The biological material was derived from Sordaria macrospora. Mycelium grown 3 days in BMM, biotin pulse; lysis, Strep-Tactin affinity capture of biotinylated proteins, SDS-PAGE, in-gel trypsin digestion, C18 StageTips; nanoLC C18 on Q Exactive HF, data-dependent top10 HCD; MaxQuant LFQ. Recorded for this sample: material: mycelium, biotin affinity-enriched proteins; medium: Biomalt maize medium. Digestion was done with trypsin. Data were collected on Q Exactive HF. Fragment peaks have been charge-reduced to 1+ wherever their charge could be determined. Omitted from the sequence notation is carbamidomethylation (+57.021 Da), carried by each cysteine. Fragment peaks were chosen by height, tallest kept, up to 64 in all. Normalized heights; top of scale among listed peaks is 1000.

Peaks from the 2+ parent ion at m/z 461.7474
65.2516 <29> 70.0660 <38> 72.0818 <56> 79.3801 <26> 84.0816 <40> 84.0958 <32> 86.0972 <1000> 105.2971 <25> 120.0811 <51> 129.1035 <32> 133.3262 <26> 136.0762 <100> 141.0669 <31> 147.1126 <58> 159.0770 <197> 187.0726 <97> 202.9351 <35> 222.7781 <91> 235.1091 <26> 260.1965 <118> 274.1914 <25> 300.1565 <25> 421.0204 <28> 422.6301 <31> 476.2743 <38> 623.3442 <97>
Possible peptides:
* DAIFSELK [fairly high]
Modifications: none | Molecular formula: C42H67N9O14 | Calculated mass: 921.4807 Da | Mass error: -0.5 ppm | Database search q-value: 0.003 | Observed mass: 921.480 Da | Residues whose order the peaks leave open: D1-A2, S5-E6
Fragment annotation: 147.1126 y1; 260.1965 y2; 476.2743 y4; 623.3442 y5; 187.0726 b2; 300.1565 b3; 129.1035 y1-H2O; 159.0770 a2; 235.1091 internal-FS; 84.0816 imm(K-NH3); 86.0972 imm(L/I); 120.0811 imm(F)